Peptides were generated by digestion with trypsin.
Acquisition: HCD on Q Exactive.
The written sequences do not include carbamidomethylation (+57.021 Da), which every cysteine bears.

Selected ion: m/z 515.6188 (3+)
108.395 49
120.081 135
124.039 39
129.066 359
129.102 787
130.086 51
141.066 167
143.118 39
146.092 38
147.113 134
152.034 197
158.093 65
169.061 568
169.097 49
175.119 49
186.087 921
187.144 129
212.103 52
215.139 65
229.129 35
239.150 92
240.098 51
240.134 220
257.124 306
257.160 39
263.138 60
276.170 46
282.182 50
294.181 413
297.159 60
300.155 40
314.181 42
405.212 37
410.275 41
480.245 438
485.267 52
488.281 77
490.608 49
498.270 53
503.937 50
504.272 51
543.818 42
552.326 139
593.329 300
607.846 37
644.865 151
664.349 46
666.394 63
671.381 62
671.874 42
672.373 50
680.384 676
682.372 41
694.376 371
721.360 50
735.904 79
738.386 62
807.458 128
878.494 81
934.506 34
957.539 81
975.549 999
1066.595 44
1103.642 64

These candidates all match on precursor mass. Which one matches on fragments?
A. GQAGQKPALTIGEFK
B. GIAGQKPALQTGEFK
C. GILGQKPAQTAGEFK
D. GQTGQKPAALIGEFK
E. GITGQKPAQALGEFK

Answer: A
Match counts for b and y ions: 16 for A, 3 for B, 3 for C, 6 for D and 4 for E.

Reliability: 99%
Explained peaks: 120.081 Imm-F | 129.066 int(AG) | 129.102 y1-H2O | 130.086 y1-NH3 | 147.113 y1 | 158.093 a2 | 169.061 b2-NH3 | 169.097 int(PA) | 186.087 b2 | 187.144 int(LT-CO) | 215.139 int(LT) | 229.129 a3 | 240.098 b3-NH3 | 257.124 b3 | 257.160 int(QK) | 276.170 y2-H2O | 282.182 int(PAL) | 294.181 y2 | 300.155 int(IGE) | 314.181 int(GQK) | 405.212 y3-H2O | 410.275 int(KPAL) | 480.245 y4 | 488.281 y9^2 | 543.818 y10-NH3^2 | 552.326 y10^2 | 593.329 y5 | 607.846 y11-NH3^2 | 644.865 y12^2 | 671.381 y13-H2O^2 | 671.874 y13-NH3^2 | 672.373 y13-NH3^2 iso1 | 680.384 y13^2 | 694.376 y6 | 721.360 b8-NH3 | 735.904 y14-NH3^2 | 738.386 b8 | 807.458 y7 | 878.494 y8 | 934.506 b10-H2O | 957.539 y9-H2O | 975.549 y9 | 1103.642 y10